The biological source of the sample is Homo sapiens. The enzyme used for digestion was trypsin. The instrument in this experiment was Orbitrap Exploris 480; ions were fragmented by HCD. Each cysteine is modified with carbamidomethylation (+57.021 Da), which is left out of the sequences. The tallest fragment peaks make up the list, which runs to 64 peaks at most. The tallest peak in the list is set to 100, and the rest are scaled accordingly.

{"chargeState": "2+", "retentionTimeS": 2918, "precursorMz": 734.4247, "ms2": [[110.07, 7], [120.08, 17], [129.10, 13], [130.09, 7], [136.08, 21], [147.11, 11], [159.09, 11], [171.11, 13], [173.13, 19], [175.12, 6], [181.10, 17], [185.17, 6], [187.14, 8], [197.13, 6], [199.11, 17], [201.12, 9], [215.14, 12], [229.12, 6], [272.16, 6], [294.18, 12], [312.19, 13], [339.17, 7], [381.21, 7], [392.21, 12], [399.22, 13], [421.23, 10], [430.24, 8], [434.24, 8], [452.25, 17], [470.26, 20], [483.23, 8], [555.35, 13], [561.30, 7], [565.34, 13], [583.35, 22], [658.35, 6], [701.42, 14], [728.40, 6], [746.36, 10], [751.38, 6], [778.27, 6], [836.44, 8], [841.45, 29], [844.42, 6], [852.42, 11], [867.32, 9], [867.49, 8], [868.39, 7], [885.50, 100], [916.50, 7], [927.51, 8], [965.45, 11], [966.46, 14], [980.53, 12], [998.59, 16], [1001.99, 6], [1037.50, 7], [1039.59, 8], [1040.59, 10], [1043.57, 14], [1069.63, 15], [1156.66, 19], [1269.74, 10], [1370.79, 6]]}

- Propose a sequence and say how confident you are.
  PTLSALPSPLVTSGK
Match confidence: high, 99%

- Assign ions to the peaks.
  - y1, 147.11
- y4, 392.21
- y7, 701.42
- y9, 885.50
- y10, 998.59
- y11, 1069.63
- y12, 1156.66
- y13, 1269.74
- y14, 1370.79
- b2, 199.11
- b3, 312.19
- b4, 399.22
- b5, 470.26
- b6, 583.35
- y1-H2O, 129.10
- y1-NH3, 130.09
- y9-H2O, 867.49
- b2-H2O, 181.10
- b3-H2O, 294.18
- b4-H2O, 381.21
- b5-H2O, 452.25
- b6-H2O, 565.34
- a2, 171.11
- a6, 555.35
- int. LS-CO, 173.13
- int. TL-CO, 187.14
- int. TL-H2O, 197.13
- int. LS, 201.12
- int. TL, 215.14
- int. LSA, 272.16

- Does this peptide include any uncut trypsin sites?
  No missed cleavages.

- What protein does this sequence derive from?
  Leukocyte immunoglobulin-like receptor subfamily B member 4 (LILRB4, Q8NHJ6), residues 124 to 138.

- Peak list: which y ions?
  y1, y4, y7, y9, y10, y11, y12, y13 and y14.

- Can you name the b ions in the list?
  b2, b3, b4, b5 and b6.